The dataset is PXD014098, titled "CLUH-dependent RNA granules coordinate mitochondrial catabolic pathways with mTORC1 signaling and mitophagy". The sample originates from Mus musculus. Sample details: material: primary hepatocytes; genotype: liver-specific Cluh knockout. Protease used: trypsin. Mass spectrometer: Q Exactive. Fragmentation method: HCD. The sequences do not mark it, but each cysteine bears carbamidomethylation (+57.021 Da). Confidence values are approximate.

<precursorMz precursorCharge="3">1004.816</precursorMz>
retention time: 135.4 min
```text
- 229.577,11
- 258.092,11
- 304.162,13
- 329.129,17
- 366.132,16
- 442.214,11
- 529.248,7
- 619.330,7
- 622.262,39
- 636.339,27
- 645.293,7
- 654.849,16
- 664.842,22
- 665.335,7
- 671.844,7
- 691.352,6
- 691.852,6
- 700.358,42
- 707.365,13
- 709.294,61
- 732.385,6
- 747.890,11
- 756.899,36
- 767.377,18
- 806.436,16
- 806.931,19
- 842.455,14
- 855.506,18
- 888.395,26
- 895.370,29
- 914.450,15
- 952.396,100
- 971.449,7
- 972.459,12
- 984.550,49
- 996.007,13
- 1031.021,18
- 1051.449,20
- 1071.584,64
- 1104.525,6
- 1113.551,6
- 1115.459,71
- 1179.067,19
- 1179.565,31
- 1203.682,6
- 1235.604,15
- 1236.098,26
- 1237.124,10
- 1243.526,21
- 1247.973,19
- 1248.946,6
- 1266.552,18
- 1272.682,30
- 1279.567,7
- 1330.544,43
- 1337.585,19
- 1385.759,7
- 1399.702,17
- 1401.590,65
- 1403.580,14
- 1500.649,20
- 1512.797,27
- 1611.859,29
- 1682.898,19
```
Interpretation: AVVSQRLTESPCALVASQYGWSGNM[Oxidation]ER (prob. 0.99)
Formula: C127H202N38O43S2
Backbone bonds with an ion: 15 of 26
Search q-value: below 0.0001
Protein match: Endoplasmin (Hsp90b1, P08113)
Protein's organism: Mus musculus
Annotated peaks:
PC internal 258.092
y2 304.162
PCA internal 329.129
PCAL internal 442.214
y5 622.262
y6-CH4SO 645.293
b12^2+ 664.842
b13-H2O^2+ 691.352
b13-NH3^2+ 691.852
b13^2+ 700.358
y6 709.294
b14-H2O^2+ 747.890
b14^2+ 756.899
b15^2+ 806.436
b15^2+ 13C 806.931
b8 855.506
y8-CH4SO 888.395
y7 895.370
y8 952.396
y17^2+ 971.449
b9 984.550
b19^2+ 1031.021
b10 1071.584
y9 1115.459
y10 1243.526
y11-CH4SO 1266.552
y11 1330.544
y12-CH4SO 1337.585
b13 1399.702
y12 1401.590
y13 1500.649
b14 1512.797
b15 1611.859
b16 1682.898